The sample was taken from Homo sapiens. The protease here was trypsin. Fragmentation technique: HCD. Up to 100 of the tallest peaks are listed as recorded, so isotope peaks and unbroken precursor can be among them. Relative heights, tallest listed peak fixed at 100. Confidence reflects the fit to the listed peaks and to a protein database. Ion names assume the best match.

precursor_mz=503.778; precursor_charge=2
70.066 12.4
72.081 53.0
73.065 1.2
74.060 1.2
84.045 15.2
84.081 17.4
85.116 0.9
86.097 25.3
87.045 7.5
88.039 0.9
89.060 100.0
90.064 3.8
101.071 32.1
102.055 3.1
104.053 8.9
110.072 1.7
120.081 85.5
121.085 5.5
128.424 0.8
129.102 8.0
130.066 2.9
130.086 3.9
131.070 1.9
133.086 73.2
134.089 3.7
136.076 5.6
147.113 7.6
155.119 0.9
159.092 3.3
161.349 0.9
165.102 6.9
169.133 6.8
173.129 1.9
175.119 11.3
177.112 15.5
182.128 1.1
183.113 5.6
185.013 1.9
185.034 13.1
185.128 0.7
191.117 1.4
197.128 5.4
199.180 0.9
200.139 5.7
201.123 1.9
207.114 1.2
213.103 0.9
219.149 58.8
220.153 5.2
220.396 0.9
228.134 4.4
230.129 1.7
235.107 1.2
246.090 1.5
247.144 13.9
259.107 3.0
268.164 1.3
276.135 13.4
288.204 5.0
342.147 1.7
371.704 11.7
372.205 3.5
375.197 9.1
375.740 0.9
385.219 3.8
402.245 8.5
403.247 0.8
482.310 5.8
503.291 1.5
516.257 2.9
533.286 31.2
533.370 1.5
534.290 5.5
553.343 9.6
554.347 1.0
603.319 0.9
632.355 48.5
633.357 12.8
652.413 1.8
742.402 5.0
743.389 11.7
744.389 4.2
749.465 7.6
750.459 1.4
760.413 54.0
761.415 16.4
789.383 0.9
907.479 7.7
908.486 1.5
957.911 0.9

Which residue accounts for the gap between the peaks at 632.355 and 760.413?
The peaks are 128.058 apart, matching glutamine (Q) with residue mass 128.059.

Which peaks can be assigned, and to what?
175.119 y1 | 288.204 y2 | 402.245 y3 | 533.286 y4 | 632.355 y5 | 760.413 y6 | 907.479 y7 | 247.144 b2 | 385.219 y3-NH3 | 516.257 y4-NH3 | 743.389 y6-NH3 | 219.149 a2 | 200.139 int. QV-CO | 228.134 int. QV | 246.090 int. MN | 276.135 int. FQ | 72.081 imm(V) | 84.045 imm(Q-NH3) | 86.097 imm(L/I) | 101.071 imm(Q) | 104.053 imm(M) | 120.081 imm(F) | 121.085 imm(F) M+1 | 220.153 a2 M+1 | 403.247 y3 M+1 | 534.290 y4 M+1 | 633.357 y5 M+1 | 744.389 y6-NH3 M+1 | 761.415 y6 M+1 | 908.486 y7 M+1

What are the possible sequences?
VFQVMNLR - very high, 99%

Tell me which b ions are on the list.
b2.

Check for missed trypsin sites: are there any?
Zero.

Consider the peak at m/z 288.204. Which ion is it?
The signal at m/z 288.204 is annotated y2: the last 2 residues (LR), charge 1+.